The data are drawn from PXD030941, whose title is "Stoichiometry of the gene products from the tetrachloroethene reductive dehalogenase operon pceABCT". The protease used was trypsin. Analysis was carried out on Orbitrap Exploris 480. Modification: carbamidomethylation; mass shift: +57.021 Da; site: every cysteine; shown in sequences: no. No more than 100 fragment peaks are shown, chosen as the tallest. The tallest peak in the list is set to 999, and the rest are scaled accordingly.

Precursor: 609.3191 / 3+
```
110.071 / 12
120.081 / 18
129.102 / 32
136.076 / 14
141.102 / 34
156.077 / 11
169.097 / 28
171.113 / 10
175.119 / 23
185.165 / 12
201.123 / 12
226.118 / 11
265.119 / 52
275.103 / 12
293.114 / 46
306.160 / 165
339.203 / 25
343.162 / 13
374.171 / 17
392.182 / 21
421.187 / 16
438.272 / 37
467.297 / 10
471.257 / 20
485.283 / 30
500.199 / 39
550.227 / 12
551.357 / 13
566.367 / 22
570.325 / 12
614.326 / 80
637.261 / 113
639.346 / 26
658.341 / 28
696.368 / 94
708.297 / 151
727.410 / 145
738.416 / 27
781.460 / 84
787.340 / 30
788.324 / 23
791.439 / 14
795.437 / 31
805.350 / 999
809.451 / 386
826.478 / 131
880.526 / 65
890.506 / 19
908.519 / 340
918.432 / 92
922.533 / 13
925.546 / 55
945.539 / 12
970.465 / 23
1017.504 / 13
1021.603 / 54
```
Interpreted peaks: 175.119 (y1 +R), 306.160 (y2 +M), 421.187 (y3 +D), 550.227 (y4 +E), 637.261 (y5 +S), 708.297 (y6 +A), 805.350 (y7 +P), 918.432 (y8 +L), 1017.504 (y9 +V), 171.113 (b2 +LG), 343.162 (b4 +GD), 471.257 (b5 +K), 639.346 (b7 +PA), 696.368 (b8 +G), 809.451 (b9 +L), 908.519 (b10 +V), 1021.603 (b11 +L), 787.340 (y7-H2O), 788.324 (y7-NH3), 791.439 (b9-H2O), 890.506 (b10-H2O), 781.460 (a9), 880.526 (a10), 141.102 (internal PA-CO), 169.097 (internal PA), 226.118 (internal PAG), 339.203 (internal PAGL), 438.272 (internal PAGLV), 500.199 (internal PASED), 551.357 (internal PAGLVL)
Peptide: LGGDKPAGLVLPASEDMR (99%)
Calculated mass: 1824.9404 Da
Precursor error: -2.7 ppm
Bonds covered: 14 of 17
Order not fixed by the main ion series: L1-G2, G3-D4, P6-A7
Apparently also in the isolation window: EYVVIEVNPR, 2+, precursor 609.33. Ions: 293.114 (b2), 392.182 (b3), 485.283 (y4), 614.326 (y5), 727.410 (y6), 826.478 (y7), 925.546 (y8)